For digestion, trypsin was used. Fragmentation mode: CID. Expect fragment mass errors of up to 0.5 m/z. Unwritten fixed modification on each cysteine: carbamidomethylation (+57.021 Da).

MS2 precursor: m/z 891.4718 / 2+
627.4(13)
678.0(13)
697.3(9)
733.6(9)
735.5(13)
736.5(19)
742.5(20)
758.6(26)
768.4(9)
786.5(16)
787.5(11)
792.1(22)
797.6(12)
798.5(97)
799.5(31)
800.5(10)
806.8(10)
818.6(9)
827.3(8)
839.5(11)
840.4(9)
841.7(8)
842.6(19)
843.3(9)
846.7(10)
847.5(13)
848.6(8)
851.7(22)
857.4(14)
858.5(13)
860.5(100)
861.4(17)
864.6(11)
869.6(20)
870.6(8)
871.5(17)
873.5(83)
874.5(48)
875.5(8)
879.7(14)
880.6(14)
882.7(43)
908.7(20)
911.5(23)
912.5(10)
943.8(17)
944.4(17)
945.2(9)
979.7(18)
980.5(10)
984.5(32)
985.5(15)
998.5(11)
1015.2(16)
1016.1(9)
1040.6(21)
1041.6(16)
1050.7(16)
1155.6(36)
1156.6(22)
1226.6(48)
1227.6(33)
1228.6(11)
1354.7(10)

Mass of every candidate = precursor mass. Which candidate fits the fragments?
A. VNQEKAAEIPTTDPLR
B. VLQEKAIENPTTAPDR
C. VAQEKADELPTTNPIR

C.

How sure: 99%
Annotated peaks: y7 (798.5); y8 (911.5); y9 (1040.6); y10 (1155.6); y11 (1226.6); y12 (1354.7); y12++ (678.0); b6 (627.4); b8 (871.5); b9 (984.5); b7 or y13++ (742.5); parent-H2O++ (882.7); y7 M+1 (799.5); y8 M+1 (912.5); b9 M+1 (985.5); y9 M+1 (1041.6); y10 M+1 (1156.6); y11 M+1 (1227.6)